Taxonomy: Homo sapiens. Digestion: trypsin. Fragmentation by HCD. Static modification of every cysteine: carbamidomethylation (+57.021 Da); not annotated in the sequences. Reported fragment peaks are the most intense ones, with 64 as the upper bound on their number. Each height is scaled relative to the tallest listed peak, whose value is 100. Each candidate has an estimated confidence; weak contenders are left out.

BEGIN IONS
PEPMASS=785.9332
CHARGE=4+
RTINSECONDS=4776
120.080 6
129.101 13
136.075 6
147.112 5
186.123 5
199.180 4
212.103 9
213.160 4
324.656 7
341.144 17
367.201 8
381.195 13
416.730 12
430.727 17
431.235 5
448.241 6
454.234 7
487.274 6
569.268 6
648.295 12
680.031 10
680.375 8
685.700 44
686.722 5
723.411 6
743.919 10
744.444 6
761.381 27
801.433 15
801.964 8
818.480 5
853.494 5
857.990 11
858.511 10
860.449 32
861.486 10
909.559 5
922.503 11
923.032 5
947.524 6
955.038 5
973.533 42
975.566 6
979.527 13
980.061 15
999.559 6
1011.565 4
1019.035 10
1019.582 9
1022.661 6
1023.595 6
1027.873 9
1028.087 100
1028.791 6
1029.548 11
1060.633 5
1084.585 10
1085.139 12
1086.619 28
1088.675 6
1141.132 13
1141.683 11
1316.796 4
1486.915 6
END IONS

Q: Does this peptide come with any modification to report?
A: Yes. Mods: oxidation on M6.

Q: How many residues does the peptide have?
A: 28 amino acid residues.

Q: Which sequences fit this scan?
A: GKDLSM[Oxidation]IVLLPNEIDGLQKLEEKLTAEK [99%]

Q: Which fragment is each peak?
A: y1 = 147.112, y4 = 448.241, y13++ = 743.919, y14++ = 801.433, y15++ = 857.990, y16++ = 922.503, y17++ = 979.527, y18+++ = 685.700, y19++ = 1084.585, y19+++ = 723.411, y20++ = 1141.132, y25+++ = 947.524, b2 = 186.123, b6 = 648.295, b6++ = 324.656, b7 = 761.381, b7++ = 381.195, b8 = 860.449, b8++ = 430.727, b9 = 973.533, b9++ = 487.274, b10 = 1086.619, y1-H2O = 129.101, y18-H2O++ = 1019.035, int(PN) = 212.103, int(IV) = 213.160, int(PNE) = 341.144

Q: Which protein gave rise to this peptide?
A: Serpin B3 (SERPINB3, P29508), residues 238 to 265 (not unique: other genes encoding it, 1).

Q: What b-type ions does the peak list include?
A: b2, b6, b7, b8, b9 and b10.